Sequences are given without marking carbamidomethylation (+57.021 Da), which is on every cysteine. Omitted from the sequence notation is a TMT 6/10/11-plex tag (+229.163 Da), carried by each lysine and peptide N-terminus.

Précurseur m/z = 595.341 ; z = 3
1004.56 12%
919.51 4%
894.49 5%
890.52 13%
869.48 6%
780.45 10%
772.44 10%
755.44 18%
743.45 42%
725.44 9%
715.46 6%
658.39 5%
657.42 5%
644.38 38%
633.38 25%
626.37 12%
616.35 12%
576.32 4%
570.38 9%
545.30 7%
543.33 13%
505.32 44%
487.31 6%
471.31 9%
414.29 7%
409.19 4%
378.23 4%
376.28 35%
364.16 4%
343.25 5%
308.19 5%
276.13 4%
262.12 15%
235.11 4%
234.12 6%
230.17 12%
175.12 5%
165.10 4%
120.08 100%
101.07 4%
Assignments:
376.28 y1 +K
505.32 y2 +E
633.38 y3 +Q
780.45 y4 +F
894.49 y5 +N
343.25 b1 +L
414.29 b2 +A
543.33 b3 +E
644.38 b4 +T
743.45 b5 +V
890.52 b6 +F
1004.56 b7 +N
487.31 y2-H2O
616.35 y3-NH3
308.19 y3-H2O++
626.37 b4-H2O
725.44 b5-H2O
715.46 a5
234.12 FN-CO internal
262.12 FN internal
276.13 FQ internal
409.19 FNF internal
101.07 Q immonium
120.08 F immonium
230.17 tag ion
Best hit: LAETVFNFQEK [very strong, 99%]
Theoretical neutral mass: 1782.9922 Da
Intensity explained: 82%
Bond coverage: 10 of 10
Measured neutral mass: 1783.001 Da
Order taken from the database: none

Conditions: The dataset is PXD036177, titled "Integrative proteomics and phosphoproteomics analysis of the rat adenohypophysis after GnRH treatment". The biological source of the sample is Rattus norvegicus. Sample conditions: material: adenohypophysis; multiplexed conditions: negative control and GnRH (gonadorelin) treated. Proteolytic enzyme: trypsin. Acquired on Q Exactive HF with HCD.